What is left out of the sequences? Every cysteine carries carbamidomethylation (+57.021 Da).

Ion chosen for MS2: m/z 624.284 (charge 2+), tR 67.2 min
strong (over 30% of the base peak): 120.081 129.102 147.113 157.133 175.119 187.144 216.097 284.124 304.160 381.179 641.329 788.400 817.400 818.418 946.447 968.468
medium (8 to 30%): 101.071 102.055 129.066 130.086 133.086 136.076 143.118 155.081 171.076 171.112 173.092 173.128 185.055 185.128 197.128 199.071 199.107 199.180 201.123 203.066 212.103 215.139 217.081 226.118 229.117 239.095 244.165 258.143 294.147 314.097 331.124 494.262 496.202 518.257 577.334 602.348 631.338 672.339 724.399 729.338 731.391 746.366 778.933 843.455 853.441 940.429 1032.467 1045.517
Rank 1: TNDEFFLSM(ox)K (very strong)
Modified residues: oxidation on M9
Calculated mass: 1246.5540 Da
Share of listed intensity explained: 36%
Bonds covered: 8 of 9
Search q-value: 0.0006
Residues the ladder does not order: T1-N2
Peaks accounted for: 120.081 -> imm(F), 129.102 -> y1-H2O, 216.097 -> b2, 381.179 -> y3, 147.113 -> y1, 788.400 -> y6, 641.329 -> y5, 968.468 -> y8-CH4SO, 724.399 -> y6-CH4SO, 494.262 -> y4, 1032.467 -> y8, 331.124 -> b3, 102.055 -> imm(E), 199.071 -> b2-NH3, 130.086 -> y1-NH3, 853.441 -> y7-CH4SO, 294.147 -> y2, 577.334 -> y5-CH4SO, 314.097 -> b3-NH3

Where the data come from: Proteolysis was carried out with trypsin. Mass spectrometer used: Q Exactive HF.